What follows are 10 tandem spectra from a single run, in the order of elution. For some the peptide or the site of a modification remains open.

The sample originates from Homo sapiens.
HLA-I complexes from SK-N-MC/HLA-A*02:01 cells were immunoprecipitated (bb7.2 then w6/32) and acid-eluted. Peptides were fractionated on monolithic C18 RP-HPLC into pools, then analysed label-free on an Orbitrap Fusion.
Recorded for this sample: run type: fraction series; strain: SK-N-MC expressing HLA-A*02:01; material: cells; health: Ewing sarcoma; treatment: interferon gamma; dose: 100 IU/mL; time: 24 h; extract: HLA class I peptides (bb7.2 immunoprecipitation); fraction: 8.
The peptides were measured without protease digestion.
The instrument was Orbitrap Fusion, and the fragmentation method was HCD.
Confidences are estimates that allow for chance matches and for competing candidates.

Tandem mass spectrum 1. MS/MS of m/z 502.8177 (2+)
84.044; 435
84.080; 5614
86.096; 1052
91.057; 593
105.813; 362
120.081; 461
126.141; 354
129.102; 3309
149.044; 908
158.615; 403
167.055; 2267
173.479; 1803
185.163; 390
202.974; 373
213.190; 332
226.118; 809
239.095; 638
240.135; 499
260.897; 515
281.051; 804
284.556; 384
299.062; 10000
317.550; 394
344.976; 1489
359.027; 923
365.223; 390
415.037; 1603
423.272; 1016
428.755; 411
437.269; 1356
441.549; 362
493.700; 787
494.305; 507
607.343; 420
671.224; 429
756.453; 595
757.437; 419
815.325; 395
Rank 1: unidentified

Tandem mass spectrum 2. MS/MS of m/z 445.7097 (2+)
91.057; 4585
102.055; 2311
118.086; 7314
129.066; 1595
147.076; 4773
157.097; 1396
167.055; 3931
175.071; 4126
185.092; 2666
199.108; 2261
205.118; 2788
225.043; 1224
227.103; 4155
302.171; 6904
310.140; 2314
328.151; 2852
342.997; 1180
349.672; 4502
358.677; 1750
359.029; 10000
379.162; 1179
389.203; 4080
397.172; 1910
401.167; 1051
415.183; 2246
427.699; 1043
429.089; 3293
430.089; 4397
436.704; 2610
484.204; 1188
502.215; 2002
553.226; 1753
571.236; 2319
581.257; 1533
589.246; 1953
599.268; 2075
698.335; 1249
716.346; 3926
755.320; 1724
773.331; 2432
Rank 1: SSPETSPSV - 0.95
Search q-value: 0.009
Order taken from the database: P3-E4
Matched peaks: 102.055 immonium E | 118.086 y1 | 147.076 a2 | 157.097 internal SP-CO | 175.071 b2 | 185.092 internal SP | 199.108 internal PE-CO | 205.118 y2 | 227.103 internal PE | 302.171 y3 | 310.140 internal PET-H2O | 328.151 internal PET | 389.203 y4 | 401.167 b4 | 415.183 internal SPET | 436.704 p-H2O(2+) | 484.204 b5-H2O | 502.215 b5 | 571.236 b6-H2O | 589.246 b6 | 599.268 internal PETSPS | 698.335 y7-H2O | 716.346 y7 | 755.320 b8-H2O | 773.331 b8

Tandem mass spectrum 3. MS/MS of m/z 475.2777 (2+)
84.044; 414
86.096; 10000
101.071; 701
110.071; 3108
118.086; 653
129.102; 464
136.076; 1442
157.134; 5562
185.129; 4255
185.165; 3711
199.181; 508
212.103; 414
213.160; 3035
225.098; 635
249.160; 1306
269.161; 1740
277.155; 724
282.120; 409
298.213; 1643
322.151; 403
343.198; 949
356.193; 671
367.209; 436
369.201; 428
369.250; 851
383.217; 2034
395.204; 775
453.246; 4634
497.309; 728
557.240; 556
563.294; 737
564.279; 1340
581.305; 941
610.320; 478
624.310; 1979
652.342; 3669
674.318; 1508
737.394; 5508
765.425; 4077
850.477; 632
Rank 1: ALLAQPSHL - 0.98
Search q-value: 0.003
Order taken from the database: A1-L2, H8-L9
Matched peaks: 84.044 immonium Q-NH3 | 86.096 immonium L/I | 101.071 immonium Q | 110.071 immonium H | 157.134 a2 | 185.129 b2 | 225.098 internal SH | 269.161 y2 | 298.213 b3 | 322.151 internal PSH | 356.193 y3 | 369.250 b4 | 383.217 y7(2+) | 453.246 y4 | 497.309 b5 | 563.294 y5-H2O | 564.279 y5-NH3 | 581.305 y5 | 652.342 y6 | 765.425 y7
Likely co-fragmented peptide: VLIGSHPNL (2+), giving 213.160 b2 | 343.198 y3 | 624.310 y6 | 737.394 y7 | 850.477 y8

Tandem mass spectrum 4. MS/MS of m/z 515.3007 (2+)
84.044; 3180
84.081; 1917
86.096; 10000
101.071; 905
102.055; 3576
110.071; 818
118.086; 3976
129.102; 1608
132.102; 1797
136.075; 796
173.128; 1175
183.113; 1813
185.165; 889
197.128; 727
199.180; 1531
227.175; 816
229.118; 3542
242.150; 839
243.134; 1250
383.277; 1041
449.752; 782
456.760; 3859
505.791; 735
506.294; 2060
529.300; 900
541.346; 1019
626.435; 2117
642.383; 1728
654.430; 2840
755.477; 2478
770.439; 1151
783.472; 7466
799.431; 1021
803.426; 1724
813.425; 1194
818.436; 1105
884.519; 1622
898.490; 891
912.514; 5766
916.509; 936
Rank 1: ILRTGLEEV - 0.99
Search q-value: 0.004
Order taken from the database: T4-G5
Matched peaks: 84.044 immonium E-H2O | 86.096 immonium L/I | 102.055 immonium E | 118.086 y1 | 199.180 a2 | 227.175 b2 | 229.118 y2-H2O | 243.134 internal LE | 383.277 b3 | 449.752 y8-H2O(2+) | 456.760 b8(2+) | 506.294 p-H2O(2+) | 541.346 b5 | 626.435 a6 | 654.430 b6 | 755.477 a7 | 783.472 b7 | 803.426 y7 | 884.519 a8 | 912.514 b8 | 916.509 y8

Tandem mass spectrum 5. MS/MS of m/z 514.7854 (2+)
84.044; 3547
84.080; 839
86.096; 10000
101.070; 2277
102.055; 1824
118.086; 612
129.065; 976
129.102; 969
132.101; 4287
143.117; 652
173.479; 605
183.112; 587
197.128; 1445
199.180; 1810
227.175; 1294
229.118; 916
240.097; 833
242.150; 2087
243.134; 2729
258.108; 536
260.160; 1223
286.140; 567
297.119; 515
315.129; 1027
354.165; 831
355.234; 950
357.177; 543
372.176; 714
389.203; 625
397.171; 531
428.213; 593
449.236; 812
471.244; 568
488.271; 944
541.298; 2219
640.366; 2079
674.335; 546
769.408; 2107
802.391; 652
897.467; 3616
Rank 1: ILQGEVEQI - 0.95
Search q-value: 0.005
Order taken from the database: G4-E5
Matched peaks: 84.044 immonium E-H2O | 86.096 immonium L/I | 101.070 immonium Q | 102.055 immonium E | 132.101 y1 | 199.180 a2 | 227.175 b2 | 229.118 internal EV | 240.097 internal EQ-H2O | 242.150 y2-H2O | 243.134 y2-NH3 | 258.108 internal EQ | 260.160 y2 | 286.140 internal GEV | 297.119 internal QGE-H2O | 315.129 internal QGE | 355.234 b3 | 357.177 internal VEQ | 372.176 y3-NH3 | 389.203 y3 | 428.213 internal LQGE | 471.244 y4-NH3 | 488.271 y4 | 541.298 b5 | 640.366 b6 | 674.335 y6 | 769.408 b7 | 802.391 y7 | 897.467 b8

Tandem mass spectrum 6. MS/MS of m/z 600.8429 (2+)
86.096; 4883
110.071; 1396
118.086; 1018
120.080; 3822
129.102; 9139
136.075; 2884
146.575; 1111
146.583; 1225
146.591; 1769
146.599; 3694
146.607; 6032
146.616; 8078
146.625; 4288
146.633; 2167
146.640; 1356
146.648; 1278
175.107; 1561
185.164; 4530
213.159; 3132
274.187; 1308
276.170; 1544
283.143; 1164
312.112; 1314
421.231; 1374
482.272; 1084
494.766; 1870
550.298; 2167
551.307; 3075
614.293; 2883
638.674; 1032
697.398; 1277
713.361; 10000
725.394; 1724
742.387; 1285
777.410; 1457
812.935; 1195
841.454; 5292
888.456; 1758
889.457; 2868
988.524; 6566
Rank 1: unassigned

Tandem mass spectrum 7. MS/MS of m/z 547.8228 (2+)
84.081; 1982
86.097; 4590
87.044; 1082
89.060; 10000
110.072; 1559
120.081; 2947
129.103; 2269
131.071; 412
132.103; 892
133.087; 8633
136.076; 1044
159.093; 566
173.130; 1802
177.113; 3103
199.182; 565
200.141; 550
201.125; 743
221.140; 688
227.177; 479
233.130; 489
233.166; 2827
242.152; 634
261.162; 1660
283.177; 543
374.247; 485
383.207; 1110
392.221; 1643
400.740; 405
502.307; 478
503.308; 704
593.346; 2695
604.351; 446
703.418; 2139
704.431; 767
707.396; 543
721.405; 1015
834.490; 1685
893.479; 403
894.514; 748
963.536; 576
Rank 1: FILQPIHNL - 0.95
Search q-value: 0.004
Order taken from the database: F1-I2, P5-I6, H7-N8
Matched peaks: 86.097 immonium L/I | 110.072 immonium H | 120.081 immonium F | 132.103 y1 | 233.166 a2 | 261.162 b2 | 374.247 b3 | 383.207 y3 | 502.307 b4 | 593.346 y5 | 721.405 y6 | 834.490 y7

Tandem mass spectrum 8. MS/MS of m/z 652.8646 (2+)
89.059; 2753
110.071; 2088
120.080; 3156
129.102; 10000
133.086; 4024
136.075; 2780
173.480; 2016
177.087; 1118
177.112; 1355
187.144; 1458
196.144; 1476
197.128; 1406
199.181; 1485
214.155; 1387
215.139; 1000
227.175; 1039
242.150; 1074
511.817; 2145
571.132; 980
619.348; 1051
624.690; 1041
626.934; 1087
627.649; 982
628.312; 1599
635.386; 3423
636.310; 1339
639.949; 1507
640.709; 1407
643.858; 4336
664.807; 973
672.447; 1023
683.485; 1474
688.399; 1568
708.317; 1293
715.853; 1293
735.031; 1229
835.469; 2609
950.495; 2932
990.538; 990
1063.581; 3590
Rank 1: QLLDFERTLGL - 0.85; something else - 0.15
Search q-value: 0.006
Order taken from the database: Q1-L2, E6-L11
Matched peaks: 120.080 immonium F | 214.155 a2 | 242.150 b2 | 643.858 p-H2O(2+) | 688.399 y6 | 835.469 y7 | 950.495 y8 | 1063.581 y9

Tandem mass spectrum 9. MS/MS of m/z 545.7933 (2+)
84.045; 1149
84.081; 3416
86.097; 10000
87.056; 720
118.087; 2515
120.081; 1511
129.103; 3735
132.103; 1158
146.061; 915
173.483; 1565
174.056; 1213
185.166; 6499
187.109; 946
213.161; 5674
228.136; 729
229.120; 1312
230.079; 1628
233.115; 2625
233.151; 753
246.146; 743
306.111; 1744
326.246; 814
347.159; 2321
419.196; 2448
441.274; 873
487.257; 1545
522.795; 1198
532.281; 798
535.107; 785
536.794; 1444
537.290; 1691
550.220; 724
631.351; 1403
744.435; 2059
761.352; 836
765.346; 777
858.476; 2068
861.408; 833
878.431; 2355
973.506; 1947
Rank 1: VLGFDVNIDV - 0.85; something else - 0.15
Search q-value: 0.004
Order taken from the database: V1-L2, G3-D5, N7-I8
Matched peaks: 86.097 immonium L/I | 87.056 immonium N | 118.087 y1 | 120.081 immonium F | 185.166 a2 | 213.161 b2 | 228.136 internal NI | 229.120 internal ID | 233.115 y2 | 419.196 internal GFDV | 532.281 b5 | 536.794 p-H2O(2+) | 631.351 b6 | 858.476 b8 | 861.408 y8-NH3 | 878.431 y8 | 973.506 b9

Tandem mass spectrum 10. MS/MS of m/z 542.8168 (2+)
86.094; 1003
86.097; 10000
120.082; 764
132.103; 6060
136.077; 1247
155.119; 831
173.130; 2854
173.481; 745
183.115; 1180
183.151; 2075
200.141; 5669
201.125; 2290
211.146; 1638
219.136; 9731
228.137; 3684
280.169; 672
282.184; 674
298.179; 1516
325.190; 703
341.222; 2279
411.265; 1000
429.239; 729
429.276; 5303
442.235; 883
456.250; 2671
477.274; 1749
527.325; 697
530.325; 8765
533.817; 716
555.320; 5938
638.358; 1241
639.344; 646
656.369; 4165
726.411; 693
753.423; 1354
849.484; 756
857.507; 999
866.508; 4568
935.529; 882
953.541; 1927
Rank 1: LSEVNIPLSL - 0.90
Order taken from the database: L1-S2, E3-V4, N5-I6
Matched peaks: 86.097 immonium L/I | 132.103 y1 | 173.130 a2 | 183.115 b2-H2O | 183.151 internal IP-CO | 200.141 internal NI-CO | 201.125 b2 | 211.146 internal IP | 219.136 y2 | 228.137 internal NI | 280.169 internal PLS-H2O | 298.179 internal PLS | 325.190 internal NIP | 411.265 y4-H2O | 429.239 b4 | 429.276 y4 | 456.250 internal EVNI | 533.817 p-H2O(2+) | 638.358 b6-H2O | 639.344 b6-NH3 | 656.369 b6 | 753.423 b7 | 849.484 b8-NH3 | 866.508 b8 | 935.529 b9-H2O | 953.541 b9